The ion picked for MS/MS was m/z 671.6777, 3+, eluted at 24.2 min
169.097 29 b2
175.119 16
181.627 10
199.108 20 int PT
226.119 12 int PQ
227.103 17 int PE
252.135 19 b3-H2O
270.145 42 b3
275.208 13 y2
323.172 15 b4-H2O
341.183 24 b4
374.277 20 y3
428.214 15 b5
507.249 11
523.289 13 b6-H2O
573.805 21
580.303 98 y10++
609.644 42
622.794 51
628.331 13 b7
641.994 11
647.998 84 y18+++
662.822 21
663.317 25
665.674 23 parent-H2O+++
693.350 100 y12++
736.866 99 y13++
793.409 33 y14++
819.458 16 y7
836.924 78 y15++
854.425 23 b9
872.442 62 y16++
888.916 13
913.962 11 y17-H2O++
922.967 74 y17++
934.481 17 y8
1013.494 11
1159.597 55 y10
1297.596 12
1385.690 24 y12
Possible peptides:
- APTASLSPEPQDSKDDVKK: 99%
Modified residues: none; Monoisotopic mass: 2012.0062 Da; Backbone bonds with an ion: 12 of 18; Precursor neutral mass: 2012.011 Da; Residues whose order the peaks leave open: P8-E9, P10-Q11, S13-D16

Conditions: Sample from Cricetulus griseus. Sample details: strain: CHO-K1GS (non-antibody producing); material: cell pellet; medium: CD FortiCHO with 4 mM L-glutamine; treatment: cycloheximide before harvest; dose: 100 µg/ml for 5 min; time: 96 h (exponential phase). For digestion, trypsin was used. Fragmentation was carried out by HCD, with Orbitrap Eclipse as the instrument.